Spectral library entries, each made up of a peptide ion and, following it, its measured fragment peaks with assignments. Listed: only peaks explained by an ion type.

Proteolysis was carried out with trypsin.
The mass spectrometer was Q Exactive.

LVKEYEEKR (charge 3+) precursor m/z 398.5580
101.11 5 K immonium
102.06 9 E immonium
136.08 17 Y immonium
158.09 5 y1-NH3+
175.12 46 y1+
185.17 45 a2+
207.63 6 y3-H2O++
213.16 2 b2+
228.17 6 int VK
240.13 20 int KE-H2O
258.15 4 int KE
265.12 10 int EY-CO
286.19 4 y2-NH3+
293.11 4 int EY
303.21 41 y2+
357.21 6 int VKE
362.69 3 y5++
414.25 3 y3-H2O+
415.23 5 y3-NH3+
432.26 20 y3+
543.29 4 y4-H2O+
561.30 20 y4+
707.34 3 y5-NH3+
724.37 69 y5+
835.40 37 y6-H2O+
853.41 100 y6+
964.48 17 y7-NH3+
981.50 30 y7+
Certainty: 99%

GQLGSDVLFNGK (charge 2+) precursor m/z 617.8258
101.07 5 Q immonium
120.08 45 F immonium
129.10 47 y1-H2O+
130.09 19 y1-NH3+
147.11 20 y1+
169.06 53 b2-NH3+
186.09 100 b2+
204.13 23 y2+
260.09 6 int GSD
301.15 6 y3-NH3+
318.18 31 y3+
359.16 12 int GSDV
448.22 9 y4-NH3+
465.25 34 y4+
578.33 17 y5+
677.39 9 y6+
936.47 25 y9+
Certainty: 99%

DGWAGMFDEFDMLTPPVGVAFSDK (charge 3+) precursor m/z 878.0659
104.05 14 M immonium
120.08 16 F immonium
129.10 8 y1-H2O+
130.09 3 y1-NH3+
147.11 6 y1+
159.09 55 W immonium
169.13 9 int PV-CO
171.11 5 int VA
197.13 5 int PV
245.08 3 int DE
262.14 6 y2+
263.10 6 int FD
294.18 3 int PPV
349.17 7 y3+
351.20 4 int PPVG
359.14 12 b3+
392.14 7 int FDE
430.17 5 b4+
450.27 7 int PPVGV
487.19 3 b5+
496.24 9 y4+
521.31 10 int PPVGVA
567.28 14 y5+
618.24 3 b6+
723.37 21 y7+
822.44 6 y8+
919.49 35 y9+
1016.54 100 y10+
1117.58 3 y11+
Certainty: 99%

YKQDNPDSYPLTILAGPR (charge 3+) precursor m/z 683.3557
136.08 90 Y immonium
175.12 6 y1+
183.15 35 int PL-CO
187.14 12 int LT-CO
211.14 17 int PL
213.09 20 int PD
215.14 8 int LT
255.15 13 y2-NH3+
282.11 10 int PDS-H2O
294.18 17 int PLT-H2O
300.12 9 int PDS
312.17 11 y3-NH3+
312.19 6 int PLT
329.19 21 y3+
358.14 7 int QDN
383.20 6 y4-NH3+
400.23 37 y4+
420.23 5 b3+
425.28 4 int PLTI
513.32 52 y5+
535.25 4 b4+
626.40 36 y6+
649.29 7 b5+
727.45 93 y7+
840.54 22 y8+
919.57 9 y9-H2O+
930.39 7 b8-H2O+
937.58 100 y9+
948.40 8 b8+
1111.48 17 b9+
Certainty: 98%